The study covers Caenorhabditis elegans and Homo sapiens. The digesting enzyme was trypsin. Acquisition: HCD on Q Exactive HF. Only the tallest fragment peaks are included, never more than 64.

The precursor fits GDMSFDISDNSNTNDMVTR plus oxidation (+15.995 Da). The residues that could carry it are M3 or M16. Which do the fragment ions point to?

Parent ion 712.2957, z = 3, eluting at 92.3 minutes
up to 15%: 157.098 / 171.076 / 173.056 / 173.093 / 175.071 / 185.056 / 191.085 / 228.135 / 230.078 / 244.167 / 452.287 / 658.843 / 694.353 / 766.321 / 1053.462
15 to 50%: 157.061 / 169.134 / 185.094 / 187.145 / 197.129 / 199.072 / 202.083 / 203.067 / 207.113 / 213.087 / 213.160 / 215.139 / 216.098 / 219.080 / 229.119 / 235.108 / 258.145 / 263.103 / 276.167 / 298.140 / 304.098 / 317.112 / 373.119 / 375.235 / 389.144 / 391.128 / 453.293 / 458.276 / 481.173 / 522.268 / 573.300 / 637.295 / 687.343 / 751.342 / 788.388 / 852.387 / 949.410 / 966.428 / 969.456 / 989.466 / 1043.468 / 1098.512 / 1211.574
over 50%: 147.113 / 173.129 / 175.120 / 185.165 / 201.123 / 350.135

Answer: M16 (GDMSFDISDNSNTNDM[Oxidation]VTR). The modification must be on M16, not on M3, to fit y5 at 637.295, y6 at 751.342 and y7 at 852.387.

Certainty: 99%
Explained peaks:
* 173.056 = b2
* 175.120 = y1
* 276.167 = y2
* 304.098 = b3
* 317.112 = internal SDN
* 350.135 = internal SFD
* 373.119 = b4-H2O
* 375.235 = y3
* 391.128 = b4
* 458.276 = y4-CH4SO
* 481.173 = internal DMSF
* 522.268 = y4
* 573.300 = y5-CH4SO
* 637.295 = y5
* 687.343 = y6-CH4SO
* 751.342 = y6
* 766.321 = b7
* 788.388 = y7-CH4SO
* 852.387 = y7
* 949.410 = y8-NH3
* 966.428 = y8
* 989.466 = y9-CH4SO
* 1053.462 = y9